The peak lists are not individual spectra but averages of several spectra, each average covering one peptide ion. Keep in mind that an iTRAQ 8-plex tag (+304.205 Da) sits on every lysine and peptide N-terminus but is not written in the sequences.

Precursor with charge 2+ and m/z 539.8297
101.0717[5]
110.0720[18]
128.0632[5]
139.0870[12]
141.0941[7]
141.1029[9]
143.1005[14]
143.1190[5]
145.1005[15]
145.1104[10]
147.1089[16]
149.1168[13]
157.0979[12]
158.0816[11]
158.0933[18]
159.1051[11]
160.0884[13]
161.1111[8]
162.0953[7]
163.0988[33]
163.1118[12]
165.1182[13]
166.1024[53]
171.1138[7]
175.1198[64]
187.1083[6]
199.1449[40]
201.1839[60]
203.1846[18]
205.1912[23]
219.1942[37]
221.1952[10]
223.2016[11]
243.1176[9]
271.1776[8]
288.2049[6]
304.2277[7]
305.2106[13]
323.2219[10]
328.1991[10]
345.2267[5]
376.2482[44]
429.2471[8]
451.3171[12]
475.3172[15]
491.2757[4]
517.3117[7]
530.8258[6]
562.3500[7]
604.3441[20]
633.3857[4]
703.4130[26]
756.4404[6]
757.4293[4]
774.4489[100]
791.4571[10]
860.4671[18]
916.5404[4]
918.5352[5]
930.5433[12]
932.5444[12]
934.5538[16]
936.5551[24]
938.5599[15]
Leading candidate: AVSATGLR
Probability correct: 0.99
Modified residues: only the fixed ones; Explained intensity: 26%; Bonds covered: 7 of 7; From protein: Septum site-determining protein MinC (minC, P18196); Residues: 67-74; Order not shown by the fragments: none
Peak identities:
158.09 → y1-NH3
175.12 → y1
271.18 → y2-NH3
288.20 → y2
305.21 → cleaved tag
328.20 → y3-NH3
345.23 → y3
376.25 → b1
429.25 → y4-NH3
475.32 → b2
517.31 → y5
530.83 → precursor-H2O^2
562.35 → b3
604.34 → y6
633.39 → b4
703.41 → y7
791.46 → b6

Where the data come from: The origin of the sample is Escherichia coli. The technique used to fragment the peptides was HCD.